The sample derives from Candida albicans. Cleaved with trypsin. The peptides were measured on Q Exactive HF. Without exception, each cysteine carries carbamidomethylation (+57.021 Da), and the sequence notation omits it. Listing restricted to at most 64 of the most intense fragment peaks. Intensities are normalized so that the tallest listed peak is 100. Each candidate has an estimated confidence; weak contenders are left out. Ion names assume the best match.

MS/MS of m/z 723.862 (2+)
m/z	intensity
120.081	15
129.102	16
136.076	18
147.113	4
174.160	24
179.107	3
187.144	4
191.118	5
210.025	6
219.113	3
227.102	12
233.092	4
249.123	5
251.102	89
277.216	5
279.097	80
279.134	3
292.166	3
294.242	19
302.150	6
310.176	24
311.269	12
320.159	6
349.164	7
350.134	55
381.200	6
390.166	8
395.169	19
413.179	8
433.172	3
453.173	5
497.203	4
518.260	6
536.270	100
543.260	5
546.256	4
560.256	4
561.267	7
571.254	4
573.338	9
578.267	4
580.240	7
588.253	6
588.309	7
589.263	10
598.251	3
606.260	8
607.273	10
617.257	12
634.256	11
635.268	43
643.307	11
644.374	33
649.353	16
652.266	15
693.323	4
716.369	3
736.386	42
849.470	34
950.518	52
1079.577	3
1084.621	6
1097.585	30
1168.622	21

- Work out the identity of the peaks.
  y1 (147.11), y2 (310.18), y4 (536.27), y5 (649.35), y6 (736.39), y7 (849.47), y8 (950.52), y9 (1097.59), y10 (1168.62), b2 (279.10), b3 (350.13), b4 (497.20), b5 (598.25), y1-H2O (129.10), y2-H2O (292.17), y4-H2O (518.26), y9-H2O (1079.58), b5-H2O (580.24), b6-H2O (693.32), a2 (251.10), int AF-CO (191.12), int AF (219.11), int PE (227.10), int FT (249.12), int AFT-H2O (302.15), int AFT (320.16), int PEY (390.17), imm(F) (120.08), imm(Y) (136.08)

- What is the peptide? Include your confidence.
  DYAFTISLPEYK
Match probability: 0.99

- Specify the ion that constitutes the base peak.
  For m/z 536.270, the assignment is y4: the last 4 residues (PEYK), charge 1+.

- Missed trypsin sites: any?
  Zero.